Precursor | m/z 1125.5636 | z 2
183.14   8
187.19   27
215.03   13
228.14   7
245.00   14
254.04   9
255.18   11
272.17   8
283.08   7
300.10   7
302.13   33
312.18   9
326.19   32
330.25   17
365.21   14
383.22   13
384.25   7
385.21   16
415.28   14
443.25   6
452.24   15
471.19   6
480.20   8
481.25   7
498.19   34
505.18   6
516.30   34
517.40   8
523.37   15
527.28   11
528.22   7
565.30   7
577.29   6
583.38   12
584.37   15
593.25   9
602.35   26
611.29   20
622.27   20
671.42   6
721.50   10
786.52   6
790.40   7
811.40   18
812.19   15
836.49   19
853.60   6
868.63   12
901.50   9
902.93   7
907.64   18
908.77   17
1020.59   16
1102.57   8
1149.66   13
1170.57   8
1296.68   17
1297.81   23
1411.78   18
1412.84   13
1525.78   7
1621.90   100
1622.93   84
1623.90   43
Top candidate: TIDEGLPLDFEIADVVASSMK 99%
Modified residues: none; Molecular formula: C99H160N22O35S; Monoisotopic mass: 2249.1137 Da; Error: -0.5 ppm; Matched intensity: 56%; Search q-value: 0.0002; From protein: Glutamine synthetase catalytic region (Ccel_0561, B8I719); Protein positions: 33-53; Protein's organism: Ruminiclostridium cellulolyticum; Measured neutral mass: 2249.113 Da; Order taken from the database: T1-D3, E4-G5, P7-L8, S19-K21
Peak labels: [(1621.90, "y15"), (1622.93, "y15 iso1"), (516.30, "b5"), (498.19, "b5-H2O"), (302.13, "a3"), (187.19, "a2"), (622.27, "y6"), (611.29, "b6-H2O"), (836.49, "y8"), (811.40, "y15 2+ or a8"), (907.64, "y9"), (1411.78, "y13"), (330.25, "b3"), (1296.68, "y12"), (1020.59, "y10"), (452.24, "y4"), (523.37, "y5"), (365.21, "y3"), (1412.84, "y13 iso1"), (1149.66, "y11"), (721.50, "y7"), (312.18, "b3-H2O"), (517.40, "b5 iso1"), (505.18, "y5-H2O")]

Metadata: Sample details: organism: Ruminiclostridium cellulolyticum + Desulfovibrio vulgaris + Methanospirillum hungatei + Methanosaeta concilii; strain: H10 + Hildenborough + JF-1 + GP6; material: cells (quad-culture cell pellet); medium: modified VM medium with 10 g/L cellulose. The proteins were cleaved with trypsin. Peptides were fragmented with HCD and the spectra were recorded on LTQ Orbitrap Elite. Expect fragment mass errors of up to 0.5 m/z.